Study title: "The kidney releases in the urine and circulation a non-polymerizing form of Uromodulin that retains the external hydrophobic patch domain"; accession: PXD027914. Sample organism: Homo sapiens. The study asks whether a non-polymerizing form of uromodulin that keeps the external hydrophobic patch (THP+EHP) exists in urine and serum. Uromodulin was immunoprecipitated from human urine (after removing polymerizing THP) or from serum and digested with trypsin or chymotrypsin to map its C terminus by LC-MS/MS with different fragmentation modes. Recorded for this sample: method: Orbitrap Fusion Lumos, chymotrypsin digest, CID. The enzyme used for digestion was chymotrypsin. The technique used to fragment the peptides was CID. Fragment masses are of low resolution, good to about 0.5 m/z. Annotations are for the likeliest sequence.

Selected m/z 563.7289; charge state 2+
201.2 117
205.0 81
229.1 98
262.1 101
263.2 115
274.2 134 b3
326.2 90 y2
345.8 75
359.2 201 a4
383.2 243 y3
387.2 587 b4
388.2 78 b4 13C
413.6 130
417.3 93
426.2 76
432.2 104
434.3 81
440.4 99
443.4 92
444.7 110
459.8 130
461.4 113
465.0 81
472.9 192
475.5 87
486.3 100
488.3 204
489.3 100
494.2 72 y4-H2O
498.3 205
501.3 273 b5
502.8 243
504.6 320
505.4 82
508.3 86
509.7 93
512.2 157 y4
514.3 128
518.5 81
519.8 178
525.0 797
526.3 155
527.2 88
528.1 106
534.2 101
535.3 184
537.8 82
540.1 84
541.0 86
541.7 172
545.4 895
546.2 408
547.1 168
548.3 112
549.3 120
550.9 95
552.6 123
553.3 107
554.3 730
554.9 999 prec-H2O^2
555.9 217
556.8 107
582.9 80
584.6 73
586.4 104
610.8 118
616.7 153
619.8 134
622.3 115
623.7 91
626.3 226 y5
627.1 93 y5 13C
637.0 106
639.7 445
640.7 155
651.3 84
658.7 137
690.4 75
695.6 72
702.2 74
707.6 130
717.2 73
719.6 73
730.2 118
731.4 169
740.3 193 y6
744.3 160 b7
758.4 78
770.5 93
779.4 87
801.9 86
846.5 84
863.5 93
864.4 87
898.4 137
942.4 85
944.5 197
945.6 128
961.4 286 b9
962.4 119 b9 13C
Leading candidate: SGELNNEGC[Carbamidomethyl]F - very strong
Theoretical neutral mass: 1125.4397 Da | Cleavages seen: 7 of 9 | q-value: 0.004 | Observed mass: 1125.443 Da